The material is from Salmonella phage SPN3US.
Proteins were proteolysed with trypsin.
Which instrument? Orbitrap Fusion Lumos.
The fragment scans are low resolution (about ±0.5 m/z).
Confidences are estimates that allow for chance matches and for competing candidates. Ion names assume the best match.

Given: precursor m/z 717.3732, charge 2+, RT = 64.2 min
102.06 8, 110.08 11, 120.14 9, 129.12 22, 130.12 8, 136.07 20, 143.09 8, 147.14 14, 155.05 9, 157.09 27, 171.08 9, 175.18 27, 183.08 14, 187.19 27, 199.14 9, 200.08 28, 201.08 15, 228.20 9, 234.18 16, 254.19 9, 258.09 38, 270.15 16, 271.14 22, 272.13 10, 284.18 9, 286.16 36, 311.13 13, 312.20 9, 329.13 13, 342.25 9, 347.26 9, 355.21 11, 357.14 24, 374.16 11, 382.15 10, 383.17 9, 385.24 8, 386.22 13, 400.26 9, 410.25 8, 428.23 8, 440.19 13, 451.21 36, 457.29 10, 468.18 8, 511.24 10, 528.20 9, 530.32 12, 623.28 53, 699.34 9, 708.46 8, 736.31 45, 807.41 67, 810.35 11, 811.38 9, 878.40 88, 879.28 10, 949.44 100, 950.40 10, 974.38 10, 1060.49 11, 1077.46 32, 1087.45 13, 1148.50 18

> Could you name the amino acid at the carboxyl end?
Arginine [R].

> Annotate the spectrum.
- 175.18: y1 +R
- 451.21: y3 +YL
- 623.28: y5 +GD
- 736.31: y6 +L
- 807.41: y7 +A
- 878.40: y8 +A
- 949.44: y9 +A
- 1077.46: y10 +Q
- 1148.50: y11 +A
- 157.09: b2 +VG
- 286.16: b3 +E
- 357.14: b4 +A
- 270.15: y2-H2O
- 271.14: y2-NH3
- 1060.49: y10-NH3
- 468.18: b5-NH3
- 129.12: a2
- 258.09: a3
- 329.13: a4
- 457.29: a5
- 528.20: a6
- 708.46: parent-H2O++
- 136.07: imm(Y)
- 879.28: y8 iso1
- 950.40: y9 iso1

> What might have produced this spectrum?
VGEAQAAALGDYLR [0.99]